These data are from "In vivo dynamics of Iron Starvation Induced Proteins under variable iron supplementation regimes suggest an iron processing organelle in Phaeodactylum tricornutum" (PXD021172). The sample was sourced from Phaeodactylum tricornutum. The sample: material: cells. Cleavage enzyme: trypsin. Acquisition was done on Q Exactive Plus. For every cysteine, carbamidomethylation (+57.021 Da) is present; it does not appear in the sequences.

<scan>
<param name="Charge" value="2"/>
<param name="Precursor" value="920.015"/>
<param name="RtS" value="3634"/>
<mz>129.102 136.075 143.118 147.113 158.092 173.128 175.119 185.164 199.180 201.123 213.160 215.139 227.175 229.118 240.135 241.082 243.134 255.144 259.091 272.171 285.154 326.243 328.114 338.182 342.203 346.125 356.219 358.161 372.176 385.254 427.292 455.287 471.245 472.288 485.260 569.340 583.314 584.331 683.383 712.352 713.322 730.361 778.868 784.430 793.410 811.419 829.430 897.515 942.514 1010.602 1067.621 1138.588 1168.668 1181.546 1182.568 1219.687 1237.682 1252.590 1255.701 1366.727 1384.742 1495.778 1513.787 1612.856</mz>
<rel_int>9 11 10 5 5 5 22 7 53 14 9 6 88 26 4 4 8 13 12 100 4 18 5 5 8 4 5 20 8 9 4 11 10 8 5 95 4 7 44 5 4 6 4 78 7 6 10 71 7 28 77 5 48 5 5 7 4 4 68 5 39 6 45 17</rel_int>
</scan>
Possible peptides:
* LLVEESTGLLTNPSIPR: 99%
Modified residues: none; Matched intensity: 90%; Bonds covered: 15 of 16; From protein: Eukaryotic translation initiation factor 3 subunit M (PTTT1_LOCUS25310, A0A8J9S7X9); Residues: 147-163; Order not shown by the fragments: none
Peaks accounted for: y2 (272.17), y5 (569.34), b2 (227.18), y7 (784.43), y10 (1067.62), y8 (897.52), y12 (1255.70), a2 (199.18), y11 (1168.67), y14 (1513.79), y6 (683.38), y13 (1384.74), y9 (1010.60), int. VE (229.12), y1 (175.12), int. VEE (358.16), b3 (326.24), y15 (1612.86), int. SI (201.12), y2-NH3 (255.14), int. EE (259.09), b4 (455.29), b8 (829.43), int. LVEE (471.25), int. LV (213.16), y3 (385.25), y4 (472.29), int. LVE (342.20), int. LV-CO (185.16), b5 (584.33), b9 (942.51), b8-H2O (811.42), int. LT (215.14), y14-H2O (1495.78), int. EES-H2O (328.11), y1-NH3 (158.09), y13-H2O (1366.73), int. SI-CO (173.13), y12-H2O (1237.68), int. EE-H2O (241.08), int. EES (346.13), a4 (427.29)